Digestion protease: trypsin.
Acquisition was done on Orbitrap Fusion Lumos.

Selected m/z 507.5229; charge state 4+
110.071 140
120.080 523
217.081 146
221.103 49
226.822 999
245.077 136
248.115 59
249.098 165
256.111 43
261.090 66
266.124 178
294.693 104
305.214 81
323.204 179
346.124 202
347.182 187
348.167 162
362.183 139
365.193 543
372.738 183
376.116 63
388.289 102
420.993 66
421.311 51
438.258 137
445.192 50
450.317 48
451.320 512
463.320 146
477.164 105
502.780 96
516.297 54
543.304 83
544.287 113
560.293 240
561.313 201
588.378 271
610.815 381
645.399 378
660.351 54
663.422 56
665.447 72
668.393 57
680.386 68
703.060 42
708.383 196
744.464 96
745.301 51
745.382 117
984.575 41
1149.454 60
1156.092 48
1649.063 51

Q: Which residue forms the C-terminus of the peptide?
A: Lysine, i.e. K.

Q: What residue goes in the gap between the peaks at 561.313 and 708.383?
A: It works out to 147.070, which fits phenylalanine (F) (residue mass 147.068).

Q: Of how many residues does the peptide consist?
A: Peptide length = 15 residues.

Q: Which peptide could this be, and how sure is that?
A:
- QHVPVFVTDEMVGHK(tmtpro), 0.99

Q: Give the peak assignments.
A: 110.071 is immonium H; 120.080 is immonium F; 217.081 is internal-TD; 245.077 is internal-DE; 248.115 is b2-H2O; 249.098 is b2-NH3; 261.090 is internal-EM; 266.124 is b2; 294.693 is y2++; 305.214 is tag ion; 323.204 is y3++; 346.124 is internal-TDE; 347.182 is b3-H2O; 348.167 is b3-NH3; 365.193 is b3; 372.738 is y4++; 376.116 is internal-DEM; 438.258 is y5++; 445.192 is internal-VTDE; 451.320 is y1; 477.164 is internal-TDEM; 502.780 is y6++; 543.304 is b5-H2O; 544.287 is b5-NH3; 560.293 is y7++; 561.313 is b5; 588.378 is y2; 610.815 is y8++; 645.399 is y3; 660.351 is y9++; 680.386 is a6; 708.383 is b6; 744.464 is y4

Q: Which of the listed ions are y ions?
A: y1, y2, y3, y4, y5, y6, y7, y8 and y9.

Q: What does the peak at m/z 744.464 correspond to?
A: m/z 744.464, ion y4, the last 4 residues (VGHK), charge 1+.

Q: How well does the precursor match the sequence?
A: Compared with the calculated m/z (507.5230), the error amounts to -0.3 ppm.